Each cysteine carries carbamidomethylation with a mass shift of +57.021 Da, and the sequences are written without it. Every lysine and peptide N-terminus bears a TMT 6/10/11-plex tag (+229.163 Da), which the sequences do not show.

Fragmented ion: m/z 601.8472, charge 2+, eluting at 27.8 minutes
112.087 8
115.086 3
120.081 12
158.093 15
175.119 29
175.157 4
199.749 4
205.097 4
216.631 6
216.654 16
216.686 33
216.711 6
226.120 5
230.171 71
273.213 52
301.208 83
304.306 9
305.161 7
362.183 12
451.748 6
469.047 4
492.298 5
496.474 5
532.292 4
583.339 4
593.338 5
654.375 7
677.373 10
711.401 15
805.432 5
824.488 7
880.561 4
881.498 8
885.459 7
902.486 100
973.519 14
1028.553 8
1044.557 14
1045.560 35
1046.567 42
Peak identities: y1+ (175.119), y4+ (492.298), y7+ (677.373), y8+ (805.432), y9+ (902.486), y9++ (451.748), b1+ (301.208), b4+ (583.339), b5+ (654.375), b6+ (711.401), b7+ (824.488), b8+ (881.498), y1-NH3+ (158.093), y2-NH3+ (305.161), y3-NH3+ (362.183), y5-NH3+ (532.292), y9-NH3+ (885.459), a1+ (273.213), p-NH3++ (593.338), GF internal (205.097), PQ internal (226.120), Imm-R-NH3 (112.087), Imm-F (120.081), tag ion (230.171)
Candidate sequences:
1. APQGAGLGFR, 99%
Calculated monoisotopic mass: 1201.6770 Da
Mass error: +2.3 ppm
Share of listed intensity explained: 70%
Bond coverage: 9 of 9
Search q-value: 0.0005
Species: Rattus norvegicus
Specificity: one end was not made by the enzyme
Residues the ladder does not order: none

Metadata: The biological material was derived from Rattus norvegicus. Recorded for this sample: material: adenohypophysis; multiplexed conditions: negative control and GnRH (gonadorelin) treated. Protease for the digest: trypsin. Peptides were fragmented with HCD and the spectra were recorded on Q Exactive HF.